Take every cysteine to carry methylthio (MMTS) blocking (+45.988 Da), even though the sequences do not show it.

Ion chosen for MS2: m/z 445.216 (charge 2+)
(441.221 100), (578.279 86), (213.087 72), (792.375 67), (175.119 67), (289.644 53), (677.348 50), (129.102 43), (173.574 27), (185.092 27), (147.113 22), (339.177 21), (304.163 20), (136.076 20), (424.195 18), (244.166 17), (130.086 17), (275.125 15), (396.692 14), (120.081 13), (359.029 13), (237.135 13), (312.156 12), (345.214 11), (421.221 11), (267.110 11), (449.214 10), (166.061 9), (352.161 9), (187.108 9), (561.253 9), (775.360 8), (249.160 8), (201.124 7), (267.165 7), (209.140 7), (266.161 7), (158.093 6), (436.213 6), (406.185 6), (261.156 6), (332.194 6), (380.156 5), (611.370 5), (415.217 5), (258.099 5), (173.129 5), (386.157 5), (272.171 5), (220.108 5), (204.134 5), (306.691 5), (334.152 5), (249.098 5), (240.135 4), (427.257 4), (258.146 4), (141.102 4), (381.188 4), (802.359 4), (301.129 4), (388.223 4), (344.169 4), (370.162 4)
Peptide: PDVHHER - 99%
Modifications: none
Chemical formula: C37H56N14O12
Calculated monoisotopic mass: 888.4202 Da
Intensity explained: 67%
Bond coverage: 6 of 6
Measured neutral mass: 888.417 Da
Assigned peaks: 441.22 = y3 | 578.28 = y4 | 213.09 = b2 | 792.38 = y6 | 175.12 = y1 | 289.64 = y4(2+) | 677.35 = y5 | 185.09 = a2 | 339.18 = y5(2+) | 304.16 = y2 | 424.20 = y3-NH3 | 275.13 = int(HH) | 396.69 = y6(2+) | 237.14 = int(VH) | 312.16 = b3 | 421.22 = a4 | 267.11 = int(HE) | 449.21 = b4 | 352.16 = int(DVH) | 561.25 = y4-NH3 | 209.14 = int(VH-CO) | 158.09 = y1-NH3 | 436.21 = precursor-H2O(2+) | 249.10 = int(HE-H2O)

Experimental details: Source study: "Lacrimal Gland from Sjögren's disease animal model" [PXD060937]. The sample originates from Mus musculus. The study compares the lacrimal gland proteome of a mouse model of Sjögren's disease and aqueous-deficient dry eye with wild-type control mice. Lacrimal glands from 38-week-old male NOD-derived NOR/LtJ mice and age- and sex-matched BALB/c controls were analysed by label-free quantitative proteomics. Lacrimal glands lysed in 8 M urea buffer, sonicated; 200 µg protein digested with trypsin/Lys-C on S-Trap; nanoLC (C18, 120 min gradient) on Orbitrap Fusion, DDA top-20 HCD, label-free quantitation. Conditions of this sample: material: lacrimal gland; strain: BALB/c; health: healthy control; time: 38 weeks of age; extract: urea lysate, S-Trap tryptic digest. Digestion enzyme: trypsin. Measured on Orbitrap Fusion ETD (HCD).